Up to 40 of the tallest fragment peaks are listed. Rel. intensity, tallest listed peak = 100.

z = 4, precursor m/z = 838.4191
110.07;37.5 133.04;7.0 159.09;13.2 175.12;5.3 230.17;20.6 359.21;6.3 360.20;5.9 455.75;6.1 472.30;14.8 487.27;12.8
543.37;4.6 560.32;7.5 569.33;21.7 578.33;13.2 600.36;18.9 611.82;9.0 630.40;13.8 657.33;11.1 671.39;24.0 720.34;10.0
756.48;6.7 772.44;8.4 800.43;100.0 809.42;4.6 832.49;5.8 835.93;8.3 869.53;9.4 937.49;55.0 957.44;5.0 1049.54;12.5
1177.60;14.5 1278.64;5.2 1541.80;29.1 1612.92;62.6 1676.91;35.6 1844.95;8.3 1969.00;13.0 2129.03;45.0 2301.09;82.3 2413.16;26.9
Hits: {"[TMT6plex]-EQLAEHLGDC[Carbamidomethyl]GLQEGWLLVC[Carbamidomethyl]RPAEGGAR": "99%"}
Chemical formula: C140[13C]4H229N42[15N]O45S2
Theoretical neutral mass: 3349.6499 Da
Precursor mass error: -0.8 ppm
Explained intensity: 65%
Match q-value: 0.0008
Identified fragments:
110.07,Imm-H
133.04,Imm-C(cam)
159.09,Imm-W
175.12,y1+
230.17,tag ion
359.21,b1+
360.20,y4+
487.27,b2+
600.36,b3+
611.82,b9++
657.33,y7+
671.39,b4+
720.34,b11++
772.44,a5+
800.43,b5+
835.93,y15++
937.49,b6+
1541.80,y14+
1969.00,y18+
2129.03,y19+
2301.09,y21+

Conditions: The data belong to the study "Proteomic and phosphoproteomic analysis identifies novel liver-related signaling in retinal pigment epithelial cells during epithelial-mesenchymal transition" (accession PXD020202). The sample comes from Homo sapiens. The study examines early signaling and protein abundance changes during epithelial-mesenchymal transition of human induced pluripotent stem cell-derived retinal pigment epithelium monolayers. EMT was induced by enzymatic dissociation or by co-treatment with TGF-beta and TNF-alpha, and the proteome and phosphoproteome were measured at 1 hour and 12 hours. Ten samples were multiplexed with TMT 10-plex. Recorded for this sample: strain: hiPSC-derived retinal pigment epithelium (from IMR-90 fibroblast iPSCs); material: cells. Enzymatic digestion was performed using trypsin. Spectra were acquired on Q Exactive. Where isotope peaks gave a fragment's charge, it was converted to its singly charged m/z.